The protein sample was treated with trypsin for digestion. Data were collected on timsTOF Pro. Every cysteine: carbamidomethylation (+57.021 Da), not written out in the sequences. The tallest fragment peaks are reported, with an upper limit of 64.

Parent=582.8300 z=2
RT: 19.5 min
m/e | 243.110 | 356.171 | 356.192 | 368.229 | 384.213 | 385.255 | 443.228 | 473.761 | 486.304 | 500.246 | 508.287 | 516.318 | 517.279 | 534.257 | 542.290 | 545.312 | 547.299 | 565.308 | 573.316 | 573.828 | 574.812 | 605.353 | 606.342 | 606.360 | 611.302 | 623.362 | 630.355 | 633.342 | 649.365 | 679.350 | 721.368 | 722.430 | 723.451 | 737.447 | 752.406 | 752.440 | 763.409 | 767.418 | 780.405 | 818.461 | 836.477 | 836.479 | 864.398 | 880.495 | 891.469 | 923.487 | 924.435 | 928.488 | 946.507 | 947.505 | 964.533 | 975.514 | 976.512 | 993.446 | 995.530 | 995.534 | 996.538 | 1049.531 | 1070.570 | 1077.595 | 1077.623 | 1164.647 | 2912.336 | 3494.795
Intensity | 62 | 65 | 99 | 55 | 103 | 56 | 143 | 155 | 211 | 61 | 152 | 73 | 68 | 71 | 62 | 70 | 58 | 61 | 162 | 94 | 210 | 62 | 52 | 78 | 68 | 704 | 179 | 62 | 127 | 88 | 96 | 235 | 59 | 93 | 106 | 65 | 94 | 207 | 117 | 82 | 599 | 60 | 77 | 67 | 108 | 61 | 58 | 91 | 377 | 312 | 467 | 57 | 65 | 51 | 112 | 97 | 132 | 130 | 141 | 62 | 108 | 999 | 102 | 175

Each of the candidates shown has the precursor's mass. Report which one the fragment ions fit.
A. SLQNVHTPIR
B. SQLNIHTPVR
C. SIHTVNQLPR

SLQNVHTPIR, candidate A. b and y ion matches: 11 for A, 5 for B and 4 for C.

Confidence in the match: 0.99
Ions assigned: internal QN 243.110 | internal LQN 356.192 | y3-NH3 368.229 | y3 385.255 | b4 443.228 | y8-H2O²⁺ 473.761 | y4 486.304 | b5 542.290 | precursor-H2O²⁺ 573.828 | y5-H2O 605.353 | y5-NH3 606.342 | y5 623.362 | b6 679.350 | y6 722.430 | a7 752.406 | b7 780.405 | y7-H2O 818.461 | y7 836.477 | y8-H2O 946.507 | y8-NH3 947.505 | y8 964.533 | y9 1077.623 | precursor 1164.647